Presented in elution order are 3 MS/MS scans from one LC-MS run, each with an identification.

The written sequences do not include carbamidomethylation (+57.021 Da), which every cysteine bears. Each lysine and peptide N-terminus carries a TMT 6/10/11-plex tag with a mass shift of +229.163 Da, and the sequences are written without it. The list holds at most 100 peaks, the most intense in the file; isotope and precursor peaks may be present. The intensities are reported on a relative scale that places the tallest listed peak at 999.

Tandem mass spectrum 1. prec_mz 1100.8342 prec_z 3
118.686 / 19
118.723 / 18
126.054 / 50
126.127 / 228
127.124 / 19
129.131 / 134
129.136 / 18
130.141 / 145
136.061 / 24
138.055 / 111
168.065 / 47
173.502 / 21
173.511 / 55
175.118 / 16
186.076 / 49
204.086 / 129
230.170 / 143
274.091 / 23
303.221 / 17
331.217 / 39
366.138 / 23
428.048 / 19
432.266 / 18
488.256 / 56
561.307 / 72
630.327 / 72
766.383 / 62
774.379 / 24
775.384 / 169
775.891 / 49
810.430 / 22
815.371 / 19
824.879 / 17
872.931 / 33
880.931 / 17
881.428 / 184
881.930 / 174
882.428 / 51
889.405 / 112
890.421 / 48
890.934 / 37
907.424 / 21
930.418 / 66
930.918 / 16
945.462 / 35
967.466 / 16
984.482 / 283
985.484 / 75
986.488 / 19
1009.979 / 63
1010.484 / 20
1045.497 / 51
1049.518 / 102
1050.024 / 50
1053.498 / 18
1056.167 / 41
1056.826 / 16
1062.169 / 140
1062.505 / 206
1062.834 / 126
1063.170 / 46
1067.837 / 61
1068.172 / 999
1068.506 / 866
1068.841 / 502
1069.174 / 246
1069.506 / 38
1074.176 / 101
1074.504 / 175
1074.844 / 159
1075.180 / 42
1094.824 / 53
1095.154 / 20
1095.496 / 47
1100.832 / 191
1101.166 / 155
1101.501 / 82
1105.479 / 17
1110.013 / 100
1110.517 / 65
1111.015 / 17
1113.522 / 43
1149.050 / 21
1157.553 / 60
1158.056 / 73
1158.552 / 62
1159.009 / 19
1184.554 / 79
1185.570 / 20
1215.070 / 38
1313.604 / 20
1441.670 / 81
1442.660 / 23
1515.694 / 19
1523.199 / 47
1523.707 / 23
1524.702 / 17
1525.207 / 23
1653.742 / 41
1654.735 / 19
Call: TTESGS(+79.97)DSESKPDQEAEPQEAAGAQGR, 0.95
Source protein: Band 4.1-like protein 3 (EPB41L3, Q9Y2J2)
What each peak is:
y1+ +R 175.12
y5+ 488.26
y7+ +AA 630.33
y10+ +PQE 984.48
y11+ +E 1113.52
y12+ +A 1184.55
y13+ +E 1313.60
y14+ +Q 1441.67
y16+ +PD 1653.74
y18++ +SK 1049.52
y20++ +SE 1157.55
y21++ +D 1215.07
b1+ +T 331.22
b2+ +T 432.27
b3+ +E 561.31
b13++ 930.42
b17++ 1159.01
y10-NH3+ 967.47
y20-NH3++ 1149.05
b6-H3PO4+ 774.38
b7-H3PO4+ 889.41
b9-H3PO4+ 1105.48
b11-H3PO4++ 775.38
b11-H2O++ 815.37
b13-H3PO4++ 881.43
b14-H3PO4++ 945.46
b15-H3PO4++ 1009.98
b16-H3PO4++ 1045.50
b17-H3PO4++ 1110.01
a1+ 303.22
precursor-H3PO4+++ 1068.17
precursor-H2O+++ 1094.82
precursor+++ 1100.83
whole tag 230.17
tag reporter 126.13
tag reporter 127.12
tag reporter 129.13
tag reporter 129.14
tag reporter 130.14
b11-H3PO4++ isotope 775.89
b13-H3PO4++ isotope 881.93
b13-H3PO4++ 2nd isotope 882.43
b13++ isotope 930.92
y10+ isotope 985.48
y10+ 2nd isotope 986.49
b15-H3PO4++ isotope 1010.48
y18++ isotope 1050.02
precursor-H3PO4+++ isotope 1068.51
precursor-H3PO4+++ 2nd isotope 1068.84
precursor-H3PO4+++ 3rd isotope 1069.17
precursor-H2O+++ isotope 1095.15
precursor-H2O+++ 2nd isotope 1095.50
precursor+++ isotope 1101.17
precursor+++ 2nd isotope 1101.50
b17-H3PO4++ isotope 1110.52
b17-H3PO4++ 2nd isotope 1111.02
y20++ isotope 1158.06
y20++ 2nd isotope 1158.55
y16+ isotope 1654.74

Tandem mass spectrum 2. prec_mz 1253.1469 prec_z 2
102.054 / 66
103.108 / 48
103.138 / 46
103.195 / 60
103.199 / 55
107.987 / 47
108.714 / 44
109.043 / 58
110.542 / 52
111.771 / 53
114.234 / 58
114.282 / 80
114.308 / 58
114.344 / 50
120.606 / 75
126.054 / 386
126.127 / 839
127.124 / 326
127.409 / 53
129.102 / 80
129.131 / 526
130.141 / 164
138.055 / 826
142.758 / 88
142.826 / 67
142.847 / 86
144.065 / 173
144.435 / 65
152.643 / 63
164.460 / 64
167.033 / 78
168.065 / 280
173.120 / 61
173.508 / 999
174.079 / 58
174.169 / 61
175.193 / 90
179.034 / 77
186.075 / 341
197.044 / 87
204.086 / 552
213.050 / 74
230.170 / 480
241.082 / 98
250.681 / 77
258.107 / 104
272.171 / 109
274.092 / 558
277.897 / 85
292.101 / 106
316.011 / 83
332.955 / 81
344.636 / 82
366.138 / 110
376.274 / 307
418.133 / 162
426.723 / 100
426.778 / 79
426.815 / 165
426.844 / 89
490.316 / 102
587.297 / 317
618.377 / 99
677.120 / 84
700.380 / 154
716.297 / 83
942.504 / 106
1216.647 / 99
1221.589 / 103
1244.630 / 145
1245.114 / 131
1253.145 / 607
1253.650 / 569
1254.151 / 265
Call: AGNDLIESSAGEEASNLQNK, 0.90
Source protein: Dystonin (DST, Q03001)
What each peak is:
y1+ +K 376.27
y2+ +N 490.32
y3+ +Q 618.38
b4+ 587.30
b5+ +L 700.38
b7+ +IE 942.50
b11+ 1244.63
precursor++ 1253.15
E immonium 102.05
whole tag 230.17
tag reporter 126.13
tag reporter 127.12
tag reporter 129.13
tag reporter 130.14
precursor++ isotope 1253.65
precursor++ 2nd isotope 1254.15

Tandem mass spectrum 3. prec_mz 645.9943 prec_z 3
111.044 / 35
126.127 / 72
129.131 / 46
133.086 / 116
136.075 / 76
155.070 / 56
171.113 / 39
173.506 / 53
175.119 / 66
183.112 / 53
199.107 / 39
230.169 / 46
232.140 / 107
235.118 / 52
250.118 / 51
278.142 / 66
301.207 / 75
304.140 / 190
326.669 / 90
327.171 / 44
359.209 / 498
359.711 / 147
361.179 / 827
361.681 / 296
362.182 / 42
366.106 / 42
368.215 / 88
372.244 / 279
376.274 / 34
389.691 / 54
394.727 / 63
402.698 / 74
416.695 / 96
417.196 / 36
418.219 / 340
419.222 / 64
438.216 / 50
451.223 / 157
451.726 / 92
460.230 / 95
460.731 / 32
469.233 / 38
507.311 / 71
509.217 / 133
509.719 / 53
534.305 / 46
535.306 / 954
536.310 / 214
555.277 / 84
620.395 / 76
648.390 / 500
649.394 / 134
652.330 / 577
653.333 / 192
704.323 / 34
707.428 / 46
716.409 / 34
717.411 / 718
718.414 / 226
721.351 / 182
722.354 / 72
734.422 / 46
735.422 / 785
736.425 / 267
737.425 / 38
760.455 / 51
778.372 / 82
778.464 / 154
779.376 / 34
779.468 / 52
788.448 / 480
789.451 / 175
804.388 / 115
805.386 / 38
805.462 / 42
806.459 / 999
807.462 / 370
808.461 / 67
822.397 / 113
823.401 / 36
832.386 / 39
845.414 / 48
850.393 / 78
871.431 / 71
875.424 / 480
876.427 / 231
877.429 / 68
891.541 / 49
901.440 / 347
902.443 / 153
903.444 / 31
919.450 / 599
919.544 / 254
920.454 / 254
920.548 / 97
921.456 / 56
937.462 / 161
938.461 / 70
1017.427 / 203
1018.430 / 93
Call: AAYISALPTS(+79.97)PHWGR, 0.99
Source protein: Ubiquitin carboxyl-terminal hydrolase 35 (USP35, Q9P2H5)
What each peak is:
y1+ +R 175.12
y2+ +G 232.14
y3+ +W 418.22
y4+ +H 555.28
y4++ 278.14
y5+ +P 652.33
y5++ 326.67
y8+ +PTS(+79.97) 1017.43
y8++ 509.22
b1+ +A 301.21
b2+ +A 372.24
b3+ +Y 535.31
b4+ +I 648.39
b5+ +S 735.42
b6+ +A 806.46
b7+ +L 919.54
y6-H3PO4+ 721.35
y6-H3PO4++ 361.18
y7-H3PO4+ 822.40
y8-H3PO4+ 919.45
y8-H3PO4++ 460.23
b5-H2O+ 717.41
b6-H2O+ 788.45
a3+ 507.31
a4+ 620.40
a5+ 707.43
a6+ 778.46
internal PT-CO 171.11
internal PT 199.11
internal PH 235.12
internal PTS(+79.97) 366.11
Y immonium 136.08
whole tag 230.17
tag reporter 126.13
tag reporter 129.13
y5++ isotope 327.17
y6-H3PO4++ isotope 361.68
y6-H3PO4++ 2nd isotope 362.18
y3+ isotope 419.22
y8-H3PO4++ isotope 460.73
y8++ isotope 509.72
b3+ isotope 536.31
b4+ isotope 649.39
y5+ isotope 653.33
b5-H2O+ isotope 718.41
y6-H3PO4+ isotope 722.35
b5+ isotope 736.43
b5+ 2nd isotope 737.43
a6+ isotope 779.47
b6-H2O+ isotope 789.45
b6+ isotope 807.46
b6+ 2nd isotope 808.46
y7-H3PO4+ isotope 823.40
y8-H3PO4+ isotope 920.45
b7+ isotope 920.55
y8-H3PO4+ 2nd isotope 921.46
y8+ isotope 1018.43

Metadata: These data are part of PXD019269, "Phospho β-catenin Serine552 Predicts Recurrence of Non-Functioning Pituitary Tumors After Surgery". Organism(s): Homo sapiens. Phosphoproteomic comparison of non-functioning pituitary neuroendocrine tumours grouped as non-invasive/non-recurrent, invasive and recurrent, aiming to find phosphorylation markers of recurrence after surgery. Tumour lysates were pooled per subgroup, TMT 4-plex labelled, combined, fractionated into 12 fractions and each fraction run in duplicate. Experimental condition: material: pituitary tumour tissue; clinical group: non-functioning pituitary tumour; extract: TiO2 phosphopeptide enrichment; tmt channels: non-invasive/non-recurrent (126), invasive (127, 129), recurrent (130); fraction: bRPLC fraction 12. Cleavage enzyme: trypsin. The peptide ions were fragmented by HCD; the mass spectrometer was LTQ Orbitrap.